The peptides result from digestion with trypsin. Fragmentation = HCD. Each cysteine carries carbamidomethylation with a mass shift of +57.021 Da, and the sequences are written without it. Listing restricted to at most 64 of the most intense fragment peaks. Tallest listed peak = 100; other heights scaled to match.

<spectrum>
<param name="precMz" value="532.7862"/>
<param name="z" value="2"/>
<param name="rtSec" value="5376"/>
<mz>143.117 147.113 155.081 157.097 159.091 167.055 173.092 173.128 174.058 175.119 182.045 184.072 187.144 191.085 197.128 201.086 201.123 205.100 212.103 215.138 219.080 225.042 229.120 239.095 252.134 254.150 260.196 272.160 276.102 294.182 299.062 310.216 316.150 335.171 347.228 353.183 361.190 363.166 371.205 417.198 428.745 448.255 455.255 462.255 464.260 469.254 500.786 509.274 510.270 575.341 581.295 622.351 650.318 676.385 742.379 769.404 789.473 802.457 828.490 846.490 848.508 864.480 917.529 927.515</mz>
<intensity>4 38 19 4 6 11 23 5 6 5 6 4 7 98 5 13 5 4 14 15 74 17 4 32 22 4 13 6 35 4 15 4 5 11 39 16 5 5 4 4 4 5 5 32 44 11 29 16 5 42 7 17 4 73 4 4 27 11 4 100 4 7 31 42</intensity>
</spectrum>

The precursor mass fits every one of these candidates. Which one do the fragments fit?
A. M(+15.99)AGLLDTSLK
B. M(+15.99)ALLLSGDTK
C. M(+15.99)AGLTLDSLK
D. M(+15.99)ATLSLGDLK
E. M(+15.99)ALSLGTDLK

C fits best.

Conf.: 99%
Labelled peaks: y1 (147.11), b2-CH4SO (155.08), SL-CO internal (173.13), LT-CO internal (187.14), a2 (191.09), LT-H2O internal (197.13), SL internal (201.12), b3-CH4SO (212.10), LT internal (215.14), b2 (219.08), LD internal (229.12), GLT-H2O internal (254.15), y2 (260.20), GLT internal (272.16), b3 (276.10), LDS internal (316.15), y3 (347.23), TLDS internal (417.20), y4 (462.26), parent-CH4SO 2+ (500.79), y5 (575.34), y6 (676.39), y7 (789.47), y8 (846.49), y9 (917.53)